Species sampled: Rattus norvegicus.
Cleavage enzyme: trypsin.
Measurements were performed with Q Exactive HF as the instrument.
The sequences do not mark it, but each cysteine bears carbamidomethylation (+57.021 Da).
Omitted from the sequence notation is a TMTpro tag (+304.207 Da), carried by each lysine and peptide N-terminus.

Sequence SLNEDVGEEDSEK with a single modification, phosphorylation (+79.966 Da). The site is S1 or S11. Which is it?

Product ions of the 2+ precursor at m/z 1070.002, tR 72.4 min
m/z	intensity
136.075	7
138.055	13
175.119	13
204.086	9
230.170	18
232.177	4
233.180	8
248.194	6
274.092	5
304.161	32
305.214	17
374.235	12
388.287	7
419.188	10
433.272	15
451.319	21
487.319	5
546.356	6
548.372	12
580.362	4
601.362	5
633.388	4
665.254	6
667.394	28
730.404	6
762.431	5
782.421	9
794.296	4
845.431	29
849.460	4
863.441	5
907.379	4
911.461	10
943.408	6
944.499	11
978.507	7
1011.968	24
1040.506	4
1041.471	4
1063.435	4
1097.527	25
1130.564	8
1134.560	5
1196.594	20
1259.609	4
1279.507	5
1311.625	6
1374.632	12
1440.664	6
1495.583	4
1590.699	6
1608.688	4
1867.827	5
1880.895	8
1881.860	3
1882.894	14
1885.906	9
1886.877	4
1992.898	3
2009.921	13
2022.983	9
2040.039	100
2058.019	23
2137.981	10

The site is S1, and the peptide is written S[Phospho]LNEDVGEEDSEK. On the basis of y3 at 667.394, y7 at 1097.527 and y8 at 1196.594, the site that fits is S1, not S11.

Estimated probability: 99%
Peaks accounted for: 305.214 intact tag, 451.319 y1, 487.319 b2-H3PO4, 580.362 y2, 601.362 b3-H3PO4, 667.394 y3, 730.404 b4-H3PO4, 782.421 y4, 845.431 b5-H3PO4, 911.461 y5, 943.408 b5, 944.499 b6-H3PO4, 1040.506 y6, 1097.527 y7, 1130.564 b8-H3PO4, 1196.594 y8, 1259.609 b9-H3PO4, 1311.625 y9, 1374.632 b10-H3PO4, 1440.664 y10, 1590.699 b12-H3PO4